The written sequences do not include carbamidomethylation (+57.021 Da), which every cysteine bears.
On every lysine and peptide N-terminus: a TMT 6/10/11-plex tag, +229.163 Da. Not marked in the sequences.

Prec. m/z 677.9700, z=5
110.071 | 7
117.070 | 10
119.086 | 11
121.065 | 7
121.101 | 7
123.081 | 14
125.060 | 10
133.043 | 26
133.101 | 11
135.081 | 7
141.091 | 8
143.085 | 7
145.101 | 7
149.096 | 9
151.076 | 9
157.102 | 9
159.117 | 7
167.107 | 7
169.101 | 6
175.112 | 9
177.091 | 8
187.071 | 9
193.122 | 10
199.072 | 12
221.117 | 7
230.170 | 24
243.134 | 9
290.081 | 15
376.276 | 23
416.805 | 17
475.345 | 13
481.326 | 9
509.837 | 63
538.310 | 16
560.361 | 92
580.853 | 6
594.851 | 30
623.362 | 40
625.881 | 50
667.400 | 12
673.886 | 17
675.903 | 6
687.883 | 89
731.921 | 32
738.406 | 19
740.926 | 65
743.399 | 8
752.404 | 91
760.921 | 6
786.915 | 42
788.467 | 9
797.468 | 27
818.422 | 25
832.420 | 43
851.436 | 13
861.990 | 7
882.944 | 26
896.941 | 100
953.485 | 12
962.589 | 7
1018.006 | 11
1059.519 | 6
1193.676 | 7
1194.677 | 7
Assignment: VVRNEFTLGEECELETMTGEKVK - secure, 99%
Mods: only the fixed ones | Chemical formula: C138[13C]12H248N33[15N]3O47S2 | Theoretical neutral mass: 3384.7878 Da | Intensity explained: 71% | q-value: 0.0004 | Source protein: Fatty acid-binding protein, liver (Fabp1, P12710) | Neutral mass: 3384.814 Da | Order not shown by the fragments: V1-T7
Fragment assignments: immonium C(cam) 133.043, GE internal 187.071, whole tag 230.170, EL internal 243.134, EC internal 290.081, y1 376.276, y3++ 416.805, y2 475.345, y4++ 481.326, y5++ 509.837, b7++ 538.310, y6++ 560.361, b8++ 594.851, b9++ 623.362, y7++ 625.881, y8-H2O++ 667.400, b10++ 687.883, y9-H2O++ 731.921, y9++ 740.926, b11-H2O++ 743.399, b11++ 752.404, y10-H2O++ 788.467, y10++ 797.468, b12++ 832.420, y11++ 861.990, b13++ 896.941, b14++ 953.485, b15++ 1018.006, b16-H2O++ 1059.519

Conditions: Species sampled: Mus musculus. Recorded for this sample: strain: C57BL/6N; material: small intestine; extract: glycopeptide enriched (ZIC-HILIC); sex: 5 male and 5 female mice plus pooled reference in one TMT set. Digestion: trypsin. Precursors were fragmented using HCD; instrument: Orbitrap Exploris 240.